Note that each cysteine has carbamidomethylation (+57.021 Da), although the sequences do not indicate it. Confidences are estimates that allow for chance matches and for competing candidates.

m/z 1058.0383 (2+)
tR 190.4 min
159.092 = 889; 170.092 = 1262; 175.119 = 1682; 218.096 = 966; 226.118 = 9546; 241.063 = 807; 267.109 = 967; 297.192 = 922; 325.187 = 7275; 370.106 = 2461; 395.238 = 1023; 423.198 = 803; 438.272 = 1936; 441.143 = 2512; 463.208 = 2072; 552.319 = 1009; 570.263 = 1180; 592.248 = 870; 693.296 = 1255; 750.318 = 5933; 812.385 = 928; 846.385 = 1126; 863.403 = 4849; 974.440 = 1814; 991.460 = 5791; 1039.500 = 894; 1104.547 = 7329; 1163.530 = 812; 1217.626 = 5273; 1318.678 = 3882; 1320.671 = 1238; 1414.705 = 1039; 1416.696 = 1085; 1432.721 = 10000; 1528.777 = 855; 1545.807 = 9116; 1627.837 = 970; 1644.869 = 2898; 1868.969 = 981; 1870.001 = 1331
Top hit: NMPQVLNTLLQLGTECQR
Assignment confidence: very high
Other possibilities: none found
Modifications: only the fixed ones
Chemical formula: C88H151N27O29S2
Calculated monoisotopic mass: 2114.0612 Da
Intensity explained: 79%
Backbone bonds with an ion: 13 of 17
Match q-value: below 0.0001
Residues whose order the peaks leave open: N1-Q4, C16-Q17
Annotation: 175.119 = y1; 218.096 = a2; 226.118 = internal-PQ; 325.187 = internal-PQV; 438.272 = internal-PQVL; 463.208 = y3; 592.248 = y4; 693.296 = y5; 750.318 = y6; 863.403 = y7; 974.440 = y8-NH3; 991.460 = y8; 1104.547 = y9; 1217.626 = y10; 1318.678 = y11; 1414.705 = y12-H2O; 1432.721 = y12; 1528.777 = y13-NH3; 1545.807 = y13; 1627.837 = y14-NH3; 1644.869 = y14

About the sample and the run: The sample derives from Schistosoma mansoni. Sample conditions: material: male posterior third (back end); time: adult, 45 days after mouse infection; sex: male. Digestion protease: trypsin.